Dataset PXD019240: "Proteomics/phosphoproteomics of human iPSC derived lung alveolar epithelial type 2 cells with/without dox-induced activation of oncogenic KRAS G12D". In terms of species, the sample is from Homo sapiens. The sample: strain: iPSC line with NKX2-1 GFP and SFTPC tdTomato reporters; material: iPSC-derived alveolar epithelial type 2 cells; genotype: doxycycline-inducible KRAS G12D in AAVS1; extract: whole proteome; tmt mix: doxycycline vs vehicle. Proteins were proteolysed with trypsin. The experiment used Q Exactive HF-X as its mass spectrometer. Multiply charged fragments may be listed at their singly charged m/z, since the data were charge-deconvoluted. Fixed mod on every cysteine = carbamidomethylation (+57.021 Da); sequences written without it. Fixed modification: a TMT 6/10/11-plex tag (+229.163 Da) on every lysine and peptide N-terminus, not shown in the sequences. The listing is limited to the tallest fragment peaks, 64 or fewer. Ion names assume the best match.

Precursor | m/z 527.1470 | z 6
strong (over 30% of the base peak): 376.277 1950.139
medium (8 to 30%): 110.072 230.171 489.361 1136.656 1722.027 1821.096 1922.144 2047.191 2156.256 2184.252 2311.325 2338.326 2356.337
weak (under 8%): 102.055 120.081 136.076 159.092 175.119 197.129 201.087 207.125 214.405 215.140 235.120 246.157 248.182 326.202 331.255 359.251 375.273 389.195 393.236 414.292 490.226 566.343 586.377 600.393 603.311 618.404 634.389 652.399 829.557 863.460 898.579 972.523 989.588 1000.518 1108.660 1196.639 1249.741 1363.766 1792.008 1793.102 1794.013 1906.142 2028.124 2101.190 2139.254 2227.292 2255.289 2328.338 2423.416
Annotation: 376.277 [y(1) +K]; 489.361 [y(2) +I]; 618.404 [y(3) +E]; 829.557 [b(3) +EKL]; 989.588 [b(4) +C]; 1136.656 [b(5) +F]; 1249.741 [b(6) +L]; 1722.027 [b(8) +DK]; 1821.096 [b(9) +V]; 1950.139 [b(10) +E]; 2047.191 [b(11) +P]; 2184.252 [b(12) +H]; 2255.289 [b(13) +A]; 2356.337 [b(14) +T]; 359.251 [y(1)-NH3]; 600.393 [y(3)-H2O]; 2338.326 [b(14)-H2O]; 1108.660 [a(5)]; 1793.102 [a(9)]; 1922.144 [a(10)]; 2156.256 [a(12)]; 2227.292 [a(13)]; 2328.338 [a(14)]; 197.129 [TI-H2O internal]; 201.087 [AE internal]; 207.125 [PH-CO internal]; 215.140 [TI internal]; 235.120 [PH internal]; 586.377 [LDK internal]; 102.055 [imm E]; 110.072 [imm H]; 120.081 [imm F]; 230.171 [tag ion]
Top hit: EKLCFLDKVEPHATIAEIK
Confidence: confident
Alternative assignments: n/a
Modified residues: only the fixed ones
Error: -0.3 ppm
Matched intensity: 82%
Backbone bonds with an ion: 14 of 18
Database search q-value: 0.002
Taxon: Homo sapiens
Measured neutral mass: 3156.838 Da
Order taken from the database: E1-L3, D7-K8, I15-A16